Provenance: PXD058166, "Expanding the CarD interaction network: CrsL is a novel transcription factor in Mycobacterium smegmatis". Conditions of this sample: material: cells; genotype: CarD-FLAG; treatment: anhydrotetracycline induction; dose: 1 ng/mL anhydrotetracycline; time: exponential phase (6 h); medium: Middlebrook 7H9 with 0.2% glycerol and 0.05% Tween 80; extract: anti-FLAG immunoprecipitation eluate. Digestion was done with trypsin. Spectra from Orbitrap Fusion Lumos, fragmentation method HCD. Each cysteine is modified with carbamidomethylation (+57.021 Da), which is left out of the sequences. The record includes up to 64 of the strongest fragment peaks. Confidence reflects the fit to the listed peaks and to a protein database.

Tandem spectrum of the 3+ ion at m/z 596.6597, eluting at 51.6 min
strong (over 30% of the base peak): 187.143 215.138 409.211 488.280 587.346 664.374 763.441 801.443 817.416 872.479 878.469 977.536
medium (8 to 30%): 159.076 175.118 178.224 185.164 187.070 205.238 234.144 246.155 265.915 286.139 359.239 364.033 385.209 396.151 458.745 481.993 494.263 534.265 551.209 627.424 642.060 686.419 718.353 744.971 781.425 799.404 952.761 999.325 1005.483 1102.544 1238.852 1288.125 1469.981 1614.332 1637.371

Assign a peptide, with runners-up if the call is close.
APHVEPSVVADVVELAR [99%]

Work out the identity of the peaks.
{"159.076": "int. AD-CO", "175.118": "y(1)", "187.070": "int. AD", "246.155": "y(2)", "286.139": "int. VAD", "359.239": "y(3)", "385.209": "int. VVAD", "409.211": "b(8)++", "458.745": "b(9)++", "488.280": "y(4)", "494.263": "b(10)++", "534.265": "b(5)", "587.346": "y(5)", "686.419": "y(6)", "718.353": "b(7)", "799.404": "b(8)-H2O", "801.443": "y(7)", "817.416": "b(8)", "872.479": "y(8)", "1102.544": "b(11)"}
Probably mixed in: TLVDVGLGYVR [z=2] - b(2) 215.138, y(6) 664.374, y(7) 763.441, y(8) 878.469, y(9) 977.536